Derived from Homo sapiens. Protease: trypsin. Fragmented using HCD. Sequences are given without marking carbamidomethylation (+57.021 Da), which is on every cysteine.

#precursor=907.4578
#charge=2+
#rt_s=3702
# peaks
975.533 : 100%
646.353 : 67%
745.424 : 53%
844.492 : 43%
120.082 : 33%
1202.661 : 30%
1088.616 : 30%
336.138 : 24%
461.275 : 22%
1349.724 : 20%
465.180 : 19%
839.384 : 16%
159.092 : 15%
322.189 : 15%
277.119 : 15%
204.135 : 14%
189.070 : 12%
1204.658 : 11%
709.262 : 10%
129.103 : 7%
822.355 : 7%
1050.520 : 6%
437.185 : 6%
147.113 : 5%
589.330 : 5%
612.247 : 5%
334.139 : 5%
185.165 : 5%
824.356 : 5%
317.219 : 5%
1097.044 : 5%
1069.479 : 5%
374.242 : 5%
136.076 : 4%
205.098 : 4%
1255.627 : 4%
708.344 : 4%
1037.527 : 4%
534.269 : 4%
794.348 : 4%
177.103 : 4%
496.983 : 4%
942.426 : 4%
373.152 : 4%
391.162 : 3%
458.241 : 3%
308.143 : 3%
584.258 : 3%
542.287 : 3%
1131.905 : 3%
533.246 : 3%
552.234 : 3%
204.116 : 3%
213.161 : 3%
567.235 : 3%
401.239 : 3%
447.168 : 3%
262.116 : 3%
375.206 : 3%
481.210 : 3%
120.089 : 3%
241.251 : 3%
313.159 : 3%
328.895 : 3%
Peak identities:
mz,ion
147.113,y1 +K
204.135,y2 +G
317.219,y3 +L
374.242,y4 +G
461.275,y5 +S
589.330,y6 +Q
646.353,y7 +G
745.424,y8 +V
844.492,y9 +V
975.533,y10 +M
1088.616,y11 +I
1202.661,y12 +N
1349.724,y13 +F
189.070,b2 +MG
336.138,b3 +F
465.180,b4 +E
612.247,b5 +F
839.384,b7 +NI
1069.479,b9 +MV
129.103,y1-H2O
447.168,b4-H2O
709.262,b6-NH3
822.355,b7-NH3
308.143,a3
437.185,a4
584.258,a5
177.103,internal GF-CO
205.098,internal GF
277.119,internal FE
334.139,internal GFE
373.152,internal EFN-H2O
375.206,internal FNI
391.162,internal EFN
458.241,internal NIMV
481.210,internal GFEF
120.082,imm(F)
First choice: MGFEFNIMVVGQSGLGK
Posterior probability: 0.99
PTMs: none
Formula: C81H128N20O23S2
Calculated mass: 1812.8903 Da
Precursor error: +5.9 ppm
Cleavages seen: 15 of 16
Protein match: Septin-12 (SEPTIN12, Q8IYM1)
Species: Homo sapiens
Order not fixed by the main ion series: M1-G2